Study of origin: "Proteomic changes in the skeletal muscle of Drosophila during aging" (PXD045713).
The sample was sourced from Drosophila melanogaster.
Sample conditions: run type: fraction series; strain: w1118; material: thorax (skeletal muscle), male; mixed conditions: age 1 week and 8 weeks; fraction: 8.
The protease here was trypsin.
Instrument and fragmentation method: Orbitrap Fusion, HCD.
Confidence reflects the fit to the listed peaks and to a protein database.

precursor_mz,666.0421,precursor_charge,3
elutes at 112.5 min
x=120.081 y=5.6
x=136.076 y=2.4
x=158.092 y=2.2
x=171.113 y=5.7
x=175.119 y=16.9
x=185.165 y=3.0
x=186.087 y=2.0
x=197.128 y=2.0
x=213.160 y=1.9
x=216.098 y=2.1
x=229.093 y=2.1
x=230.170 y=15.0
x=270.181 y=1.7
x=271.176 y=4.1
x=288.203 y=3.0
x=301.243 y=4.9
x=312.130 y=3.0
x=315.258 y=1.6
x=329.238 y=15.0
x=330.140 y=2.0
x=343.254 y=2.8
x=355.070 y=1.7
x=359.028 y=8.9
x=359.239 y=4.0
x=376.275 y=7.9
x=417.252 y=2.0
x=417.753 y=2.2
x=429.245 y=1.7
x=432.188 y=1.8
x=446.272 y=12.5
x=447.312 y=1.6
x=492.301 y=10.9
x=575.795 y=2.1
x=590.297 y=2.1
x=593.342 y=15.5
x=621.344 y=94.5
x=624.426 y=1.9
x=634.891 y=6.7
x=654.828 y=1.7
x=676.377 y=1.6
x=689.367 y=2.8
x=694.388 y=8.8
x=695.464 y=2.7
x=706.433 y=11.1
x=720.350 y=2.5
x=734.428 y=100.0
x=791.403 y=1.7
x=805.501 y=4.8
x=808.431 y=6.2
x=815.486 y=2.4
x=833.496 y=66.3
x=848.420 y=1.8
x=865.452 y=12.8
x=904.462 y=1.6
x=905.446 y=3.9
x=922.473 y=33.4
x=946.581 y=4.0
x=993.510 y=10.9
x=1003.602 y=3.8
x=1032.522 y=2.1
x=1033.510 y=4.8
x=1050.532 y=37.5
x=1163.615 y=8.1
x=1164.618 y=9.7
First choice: (tmt)-VYEIVIGAGGNTFSAIR, 0.99
Modifications: a TMT 6/10/11-plex tag on the N-terminus
Chemical formula: C88[13C]4H147N22[15N]O26
Precursor error: +2.6 ppm
Intensity explained: 91%
Backbone bonds with an ion: 16 of 16
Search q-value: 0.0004
Order not fixed by the main ion series: none
Peaks accounted for: 734.428 b4; 621.344 b3; 833.496 b5; 1050.532 y11; 922.473 y9; 175.119 y1; 593.342 y5; 329.238 b1; 230.170 cleaved tag; 865.452 y8; 446.272 y4; 706.433 a4; 993.510 y10; 492.301 b2; 1164.618 y12 isotope; 694.388 y6; 1163.615 y12; 808.431 y7; 171.113 internal-IG; 120.081 Imm-F; 301.243 a1; 1033.510 y11-NH3; 805.501 a5; 271.176 y2-NH3; 359.239 y3; 946.581 b6; 905.446 y9-NH3; 1003.602 b7; 185.165 internal-IV-CO; 288.203 y2; 136.076 Imm-Y; 815.486 b5-H2O; 158.092 y1-NH3; 1032.522 y11-H2O; 229.093 internal-GGN; 216.098 internal-NT; 330.140 internal-GGNT; 186.087 internal-GAG; 213.160 internal-IV; 848.420 y8-NH3; 791.403 y7-NH3; 270.181 internal-VIG; 429.245 y4-NH3; 904.462 y9-H2O; 676.377 y6-H2O